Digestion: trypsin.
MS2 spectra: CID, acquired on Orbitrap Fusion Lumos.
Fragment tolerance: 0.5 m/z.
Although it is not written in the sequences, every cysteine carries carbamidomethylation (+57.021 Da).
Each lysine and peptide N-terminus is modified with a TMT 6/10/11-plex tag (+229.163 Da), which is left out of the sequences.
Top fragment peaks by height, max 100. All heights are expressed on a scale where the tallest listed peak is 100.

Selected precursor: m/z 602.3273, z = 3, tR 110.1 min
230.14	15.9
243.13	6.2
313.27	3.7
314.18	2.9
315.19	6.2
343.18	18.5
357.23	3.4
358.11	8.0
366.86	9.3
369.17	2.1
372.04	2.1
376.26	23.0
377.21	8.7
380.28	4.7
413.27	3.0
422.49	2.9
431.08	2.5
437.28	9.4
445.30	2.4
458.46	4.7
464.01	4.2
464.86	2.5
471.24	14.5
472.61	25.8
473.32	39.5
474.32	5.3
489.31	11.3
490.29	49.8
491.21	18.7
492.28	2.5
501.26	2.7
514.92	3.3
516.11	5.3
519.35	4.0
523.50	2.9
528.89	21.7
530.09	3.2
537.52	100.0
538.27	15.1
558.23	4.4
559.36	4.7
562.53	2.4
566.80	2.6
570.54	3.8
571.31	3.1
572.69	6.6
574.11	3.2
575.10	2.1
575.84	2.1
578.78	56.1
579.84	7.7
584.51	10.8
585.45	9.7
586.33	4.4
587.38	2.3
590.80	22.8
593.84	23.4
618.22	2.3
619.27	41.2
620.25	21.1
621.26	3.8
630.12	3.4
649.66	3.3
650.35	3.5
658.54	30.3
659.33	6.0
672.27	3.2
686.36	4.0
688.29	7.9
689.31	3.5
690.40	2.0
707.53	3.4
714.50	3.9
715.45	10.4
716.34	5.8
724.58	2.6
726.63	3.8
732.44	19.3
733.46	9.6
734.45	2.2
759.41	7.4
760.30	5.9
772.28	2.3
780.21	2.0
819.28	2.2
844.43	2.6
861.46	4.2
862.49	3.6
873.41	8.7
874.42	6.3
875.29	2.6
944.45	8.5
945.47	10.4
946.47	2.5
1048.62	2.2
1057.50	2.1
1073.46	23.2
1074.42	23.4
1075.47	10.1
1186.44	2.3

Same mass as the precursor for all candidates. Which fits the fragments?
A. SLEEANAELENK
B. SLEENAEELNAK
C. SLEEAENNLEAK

Best fit: A

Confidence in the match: 0.99
Ion assignments:
- 366.86: y4^2
- 376.26: y1
- 437.28: b6^2
- 472.61: b7^2
- 490.29: y2
- 491.21: y2 iso1
- 537.52: b8^2
- 593.84: b9^2
- 619.27: y3
- 620.25: y3 iso1
- 658.54: b10^2
- 715.45: b11^2 or y4-NH3
- 732.44: y4
- 733.46: y4 iso1
- 759.41: b5
- 844.43: y5-NH3
- 861.46: y5
- 873.41: b6
- 944.45: b7
- 1073.46: b8